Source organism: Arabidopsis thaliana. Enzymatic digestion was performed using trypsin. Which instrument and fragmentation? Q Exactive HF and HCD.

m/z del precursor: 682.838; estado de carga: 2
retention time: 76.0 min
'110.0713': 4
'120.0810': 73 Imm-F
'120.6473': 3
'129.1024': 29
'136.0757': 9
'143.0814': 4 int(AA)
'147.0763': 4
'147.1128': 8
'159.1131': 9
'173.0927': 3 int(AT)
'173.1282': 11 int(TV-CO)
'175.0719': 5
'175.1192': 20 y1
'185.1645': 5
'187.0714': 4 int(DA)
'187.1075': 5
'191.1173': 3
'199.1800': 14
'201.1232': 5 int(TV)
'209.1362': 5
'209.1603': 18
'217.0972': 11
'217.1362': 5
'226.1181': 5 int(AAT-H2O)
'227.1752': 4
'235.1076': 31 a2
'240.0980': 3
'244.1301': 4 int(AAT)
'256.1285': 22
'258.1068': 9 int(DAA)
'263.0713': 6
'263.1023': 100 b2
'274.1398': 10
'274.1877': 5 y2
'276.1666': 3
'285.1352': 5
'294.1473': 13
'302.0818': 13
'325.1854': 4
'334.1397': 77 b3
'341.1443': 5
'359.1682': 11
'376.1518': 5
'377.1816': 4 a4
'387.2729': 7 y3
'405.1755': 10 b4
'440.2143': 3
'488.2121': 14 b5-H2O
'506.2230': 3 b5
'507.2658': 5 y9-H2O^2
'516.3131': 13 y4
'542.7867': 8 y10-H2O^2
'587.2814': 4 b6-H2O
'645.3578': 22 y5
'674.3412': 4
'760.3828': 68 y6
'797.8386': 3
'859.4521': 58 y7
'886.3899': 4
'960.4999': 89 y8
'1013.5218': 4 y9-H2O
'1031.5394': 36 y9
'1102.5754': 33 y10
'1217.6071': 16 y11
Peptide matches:
1. FDAATVDEELVR (prob. 99%)
Modifications: none
Formula: C59H93N15O22
Backbone bonds with an ion: 11 of 11
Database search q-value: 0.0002
Neutral mass: 1363.661 Da
Order not shown by the fragments: none